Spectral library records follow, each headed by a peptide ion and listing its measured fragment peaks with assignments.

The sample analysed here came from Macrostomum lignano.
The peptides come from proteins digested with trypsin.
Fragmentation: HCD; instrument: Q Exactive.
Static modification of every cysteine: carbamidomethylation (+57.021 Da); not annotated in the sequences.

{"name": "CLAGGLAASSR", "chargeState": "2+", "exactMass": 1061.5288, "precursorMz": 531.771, "mass": [875.404, 821.450, 789.423, 733.347, 718.384, 692.340, 661.359, 618.319, 598.302, 597.295, 574.848, 545.264, 515.802, 515.244, 496.212, 491.256, 458.237, 420.221, 396.224, 370.202, 345.159, 319.172, 314.170, 313.187, 304.265, 302.118, 299.171, 296.197, 288.203, 286.140, 284.160, 283.141, 274.122, 272.160, 268.165, 258.145, 246.127, 244.092, 243.135, 242.151, 240.134, 229.118, 229.101, 228.135, 219.134, 216.099, 215.139, 213.087, 212.103, 210.942, 210.928, 201.124, 201.106, 200.140, 200.102, 199.180, 199.071, 198.087, 197.129, 189.087, 187.071, 185.165, 185.128, 183.149, 183.113, 175.119, 173.129, 173.093, 171.113, 171.077, 169.097, 161.038, 159.077, 158.092, 157.134, 157.109, 157.097, 155.118, 155.082, 147.113, 147.076, 145.097, 143.118, 143.082, 141.102, 141.066, 139.087, 136.076, 133.043, 130.086, 129.103, 129.066, 128.082, 120.081, 116.071, 115.087, 112.087, 110.072, 102.055, 101.072], "intensity": [58, 101, 566, 86, 250, 60, 105, 106, 113, 63, 50, 84, 53, 58, 68, 106, 63, 67, 52, 51, 97, 152, 189, 71, 94, 51, 68, 78, 79, 56, 102, 62, 136, 157, 64, 52, 861, 56, 333, 290, 59, 80, 110, 85, 118, 299, 332, 130, 97, 163, 779, 235, 65, 100, 52, 51, 63, 50, 194, 58, 85, 87, 128, 62, 88, 577, 145, 324, 97, 66, 79, 76, 93, 107, 94, 69, 109, 88, 62, 186, 76, 166, 112, 56, 94, 134, 78, 561, 181, 157, 999, 180, 71, 372, 57, 95, 86, 320, 80, 274], "ion": ["", "", "y9", "", "y8", "", "y7", "", "", "", "", "", "", "", "", "y5", "", "y4", "", "", "b3", "", "", "int. GLAA", "", "", "int. LAGG", "", "", "", "", "", "b2", "", "", "", "y5^2", "", "", "int. LAG", "", "", "", "int. GGL", "", "", "", "", "", "", "", "", "", "", "", "", "", "", "", "", "", "", "", "", "", "y1", "", "", "", "", "", "", "", "y1-17", "", "y1-18", "", "", "", "", "", "", "", "", "", "", "", "", "a1", "", "", "", "", "", "", "", "Imm-R-17", "", "", ""]}
Certainty: 99%

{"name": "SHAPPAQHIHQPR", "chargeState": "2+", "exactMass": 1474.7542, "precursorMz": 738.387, "mass": [1251.672, 1204.597, 1180.634, 1163.611, 1162.615, 1083.582, 1083.450, 1066.549, 1024.534, 986.530, 980.506, 915.492, 909.472, 812.415, 787.432, 782.432, 781.412, 726.073, 721.401, 712.366, 711.858, 668.337, 667.995, 667.661, 666.995, 650.374, 644.355, 631.279, 626.341, 622.778, 616.360, 591.379, 590.821, 582.309, 581.817, 547.301, 542.295, 537.289, 533.781, 531.267, 526.986, 516.272, 511.018, 505.004, 503.017, 495.056, 493.768, 489.039, 465.245, 449.738, 434.216, 400.230, 394.208, 334.151, 297.156, 296.135, 278.125, 272.172, 266.150, 266.125, 260.115, 259.023, 255.145, 250.131, 249.098, 248.140, 244.166, 237.098, 237.040, 232.120, 225.098, 219.088, 209.104, 208.854, 208.846, 208.834, 208.072, 207.088, 197.104, 195.088, 190.061, 179.093, 175.119, 169.098, 167.093, 166.061, 152.082, 144.063, 141.102, 136.062, 129.102, 126.055, 122.082, 110.072, 104.071, 101.072], "intensity": [119, 14, 500, 33, 13, 192, 11, 13, 11, 44, 13, 39, 47, 16, 78, 10, 23, 10, 12, 18, 17, 12, 26, 21, 18, 74, 30, 18, 86, 10, 12, 12, 999, 53, 44, 12, 220, 123, 16, 41, 38, 11, 29, 17, 36, 22, 29, 150, 12, 10, 11, 80, 54, 121, 16, 476, 103, 134, 27, 17, 23, 143, 17, 12, 11, 11, 21, 41, 57, 21, 727, 24, 16, 11, 41, 110, 76, 24, 42, 21, 12, 15, 52, 40, 21, 24, 14, 41, 52, 12, 46, 15, 135, 50, 14, 11], "ion": ["y11", "b11", "y10", "y10-17", "", "y9", "", "y9-17", "", "y8", "", "y7", "", "", "y6", "", "", "", "", "", "", "", "", "", "", "y5", "int. PPAQHI", "", "y11^2", "", "", "", "y10^2", "y10-17^2", "", "int. PAQHI", "y9^2", "y4", "y9-17^2", "int. PPAQH", "", "int. QHIH", "", "", "", "", "y8^2", "", "", "y7-17^2", "int. PAQH", "y3", "int. PPAQ", "", "int. PAQ", "b3", "b3-18", "y2", "int. APP", "int. QH", "", "", "y2-17", "", "", "", "", "", "", "", "b2", "", "int. HA", "", "", "", "", "b2-18", "a2", "", "", "", "y1", "int. AP", "", "", "", "", "int. AP-28", "", "", "", "", "Imm-H", "", "Imm-Q"]}
Certainty: 99%